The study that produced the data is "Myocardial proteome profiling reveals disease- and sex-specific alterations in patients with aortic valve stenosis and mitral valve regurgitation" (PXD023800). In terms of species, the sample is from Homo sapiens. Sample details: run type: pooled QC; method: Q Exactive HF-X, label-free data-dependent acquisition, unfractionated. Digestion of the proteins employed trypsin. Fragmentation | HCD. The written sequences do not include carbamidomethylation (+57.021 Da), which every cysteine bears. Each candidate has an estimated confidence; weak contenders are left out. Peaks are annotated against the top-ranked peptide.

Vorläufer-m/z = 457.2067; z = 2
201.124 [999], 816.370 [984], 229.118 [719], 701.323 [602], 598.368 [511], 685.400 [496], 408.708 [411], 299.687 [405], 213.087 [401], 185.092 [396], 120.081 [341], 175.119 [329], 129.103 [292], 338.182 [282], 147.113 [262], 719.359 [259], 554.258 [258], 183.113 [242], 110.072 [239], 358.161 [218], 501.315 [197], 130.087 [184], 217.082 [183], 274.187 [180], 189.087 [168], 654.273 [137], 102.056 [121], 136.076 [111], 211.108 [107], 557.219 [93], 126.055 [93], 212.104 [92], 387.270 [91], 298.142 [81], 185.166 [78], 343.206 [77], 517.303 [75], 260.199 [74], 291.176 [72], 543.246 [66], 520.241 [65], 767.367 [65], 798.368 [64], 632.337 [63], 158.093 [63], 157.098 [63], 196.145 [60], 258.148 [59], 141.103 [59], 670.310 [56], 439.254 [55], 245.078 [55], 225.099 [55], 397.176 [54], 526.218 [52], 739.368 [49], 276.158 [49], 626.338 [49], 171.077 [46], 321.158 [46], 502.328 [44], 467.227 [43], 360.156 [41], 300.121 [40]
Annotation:
* 102.056 = E immonium
* 120.081 = F immonium
* 136.076 = Y immonium
* 158.093 = y1-NH3+
* 175.119 = y1+
* 185.092 = a2+
* 213.087 = b2+
* 321.158 = y2-NH3+
* 338.182 = y2+
* 360.156 = b3+
* 467.227 = y3+
* 554.258 = y4+
* 701.323 = y5+
Best candidate: PDFSEYR
Confidence: secure, 98%
Also possible: -
Modified residues: none
Molecular formula: C41H56N10O14
Matched intensity: 25%
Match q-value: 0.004
Peptide ends: one end was not made by the enzyme